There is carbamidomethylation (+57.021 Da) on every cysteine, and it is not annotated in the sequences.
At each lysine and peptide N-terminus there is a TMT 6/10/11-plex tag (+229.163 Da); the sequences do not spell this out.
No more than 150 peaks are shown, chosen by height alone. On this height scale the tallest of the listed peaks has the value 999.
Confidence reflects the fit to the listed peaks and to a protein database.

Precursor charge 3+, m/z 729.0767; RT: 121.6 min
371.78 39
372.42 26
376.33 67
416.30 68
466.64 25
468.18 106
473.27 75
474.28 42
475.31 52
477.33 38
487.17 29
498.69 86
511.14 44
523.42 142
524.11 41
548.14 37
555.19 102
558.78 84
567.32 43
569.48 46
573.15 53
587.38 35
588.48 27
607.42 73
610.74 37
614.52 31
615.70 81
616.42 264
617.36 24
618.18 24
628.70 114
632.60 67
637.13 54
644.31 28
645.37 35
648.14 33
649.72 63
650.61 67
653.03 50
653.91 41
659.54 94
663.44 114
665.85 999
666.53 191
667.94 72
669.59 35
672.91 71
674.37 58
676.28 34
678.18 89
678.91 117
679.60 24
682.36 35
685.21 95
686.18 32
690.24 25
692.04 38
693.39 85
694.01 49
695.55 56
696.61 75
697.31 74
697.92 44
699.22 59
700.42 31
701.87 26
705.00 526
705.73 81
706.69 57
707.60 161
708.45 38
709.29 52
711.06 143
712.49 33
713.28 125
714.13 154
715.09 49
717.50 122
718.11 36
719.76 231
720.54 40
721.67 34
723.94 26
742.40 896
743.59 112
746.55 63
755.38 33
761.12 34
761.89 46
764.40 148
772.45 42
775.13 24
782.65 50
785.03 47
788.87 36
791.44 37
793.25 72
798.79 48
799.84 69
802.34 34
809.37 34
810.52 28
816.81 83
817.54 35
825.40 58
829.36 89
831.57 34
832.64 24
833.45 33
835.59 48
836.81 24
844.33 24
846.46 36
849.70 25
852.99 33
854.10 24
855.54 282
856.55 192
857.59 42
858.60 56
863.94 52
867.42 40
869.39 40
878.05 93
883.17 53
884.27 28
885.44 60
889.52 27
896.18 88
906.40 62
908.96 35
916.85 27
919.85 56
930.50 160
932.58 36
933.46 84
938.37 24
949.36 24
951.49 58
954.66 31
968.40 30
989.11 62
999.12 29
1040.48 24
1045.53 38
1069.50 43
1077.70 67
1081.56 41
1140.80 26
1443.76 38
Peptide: NFTATPALADVLPQTLQR
Est. probability: 0.99
Alternatives: -
Molecular formula: C95[13C]4H162N25[15N]O29 | Backbone bonds with an ion: 9 of 17 | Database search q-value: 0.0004 | Protein: Protein-lysine N-methyltransferase SMYD4 (SMYD4, Q8IYR2) | Location: 172-189 | Protein's organism: Homo sapiens | Precursor neutral mass: 2184.208 Da | Residues the ladder does not order: N1-A4, P6-A7, P13-T15, L16-R18
Identified fragments:
y(3) +LQR 416.30
y(6) +PQT 742.40
y(7) +L 855.54
y(8) +V 954.66
b(4) 663.44
b(5) +T 764.40
b(7) +PA 932.58
b(8) +L 1045.53
b(8)²⁺ 523.42
b(9)²⁺ +A 558.78
b(10)²⁺ +D 616.42
b(11)²⁺ +V 665.85
b(12) +L 1443.76
y(6) isotope 743.59
y(7) isotope 856.55

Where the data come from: The sample was obtained from Homo sapiens. Experimental condition: fraction: 17. Protease: trypsin. Run on Orbitrap Fusion Lumos, fragmented with CID. Fragment tolerance: 0.5 m/z.